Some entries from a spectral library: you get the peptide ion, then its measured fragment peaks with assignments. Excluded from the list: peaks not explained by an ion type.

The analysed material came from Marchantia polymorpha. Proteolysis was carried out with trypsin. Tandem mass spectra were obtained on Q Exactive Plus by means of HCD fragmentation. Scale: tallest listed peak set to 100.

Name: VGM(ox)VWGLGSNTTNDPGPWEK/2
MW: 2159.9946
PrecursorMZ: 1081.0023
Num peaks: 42
129.102 2 a2
147.113 4 y1
159.091 3 immonium W
205.064 3 int GM(ox)
240.133 3 b3-CH4SO
244.109 2 int WG
286.154 3 int VW
304.132 39 b3
343.176 2 int VWG
357.193 2 int WGL
375.205 12 a4
403.200 13 b4
413.182 2 int PWE
438.214 2 int PGPW
490.211 8 int GM(ox)VW
525.281 7 b5-CH4SO
559.287 9 y4
561.286 11 a5
567.255 5 int PGPWE
582.301 6 b6-CH4SO
589.279 11 b5
616.309 5 y5
618.306 3 a6
646.302 8 b6
713.361 100 y6
731.390 6 a7
759.384 10 b7
816.405 3 b8
828.385 6 y7
879.906 4 y16 2+
942.429 5 y8
1043.479 5 y9
1144.528 5 y10
1258.568 6 y11
1345.603 8 y12
1402.623 31 y13
1448.636 3 b14
1515.704 7 y14
1554.706 2 y15-H2O
1555.713 3 y15-NH3
1572.727 25 y15
1758.806 9 y16
Confidence in the match: near certain